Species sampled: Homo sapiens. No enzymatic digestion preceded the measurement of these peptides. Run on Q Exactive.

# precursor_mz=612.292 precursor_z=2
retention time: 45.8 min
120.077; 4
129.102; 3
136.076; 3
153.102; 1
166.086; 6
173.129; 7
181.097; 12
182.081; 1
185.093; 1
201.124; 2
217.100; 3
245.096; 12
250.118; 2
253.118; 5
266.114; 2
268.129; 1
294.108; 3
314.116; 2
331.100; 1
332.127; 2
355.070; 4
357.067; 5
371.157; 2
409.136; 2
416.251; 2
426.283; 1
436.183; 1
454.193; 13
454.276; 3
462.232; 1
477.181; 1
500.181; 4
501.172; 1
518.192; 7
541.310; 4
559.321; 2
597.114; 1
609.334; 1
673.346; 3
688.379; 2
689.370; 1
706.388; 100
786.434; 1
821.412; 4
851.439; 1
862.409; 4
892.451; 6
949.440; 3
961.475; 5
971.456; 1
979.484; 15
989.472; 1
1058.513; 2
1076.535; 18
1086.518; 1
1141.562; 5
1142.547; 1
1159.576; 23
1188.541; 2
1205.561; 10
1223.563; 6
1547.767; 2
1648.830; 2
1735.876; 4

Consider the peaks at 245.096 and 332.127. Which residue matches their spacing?
Peak-to-peak difference 87.031; matches serine (S), residue mass 87.032.

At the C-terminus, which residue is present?
Phenylalanine, i.e. F.

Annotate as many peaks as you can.
166.09 -> y1, 173.13 -> internal-SL-CO, 181.10 -> b2-CH4SO, 185.09 -> internal-PS, 201.12 -> internal-SL, 217.10 -> a2, 245.10 -> b2, 253.12 -> y2, 268.13 -> b3-CH4SO, 314.12 -> b3-H2O, 332.13 -> b3, 371.16 -> internal-PSAD, 454.19 -> b5-CH4SO, 454.28 -> internal-PRSL, 500.18 -> b5-H2O, 518.19 -> b5, 541.31 -> internal-PRSLS, 609.33 -> y5, 688.38 -> y6-H2O, 706.39 -> y6, 821.41 -> y7, 892.45 -> y8, 961.48 -> y9-H2O, 971.46 -> b9, 979.48 -> y9, 1076.54 -> y10, 1223.56 -> p

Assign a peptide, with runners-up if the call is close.
M[Oxidation]PSADPRSLSF (99%)

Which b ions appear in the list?
b2, b3, b5 and b9.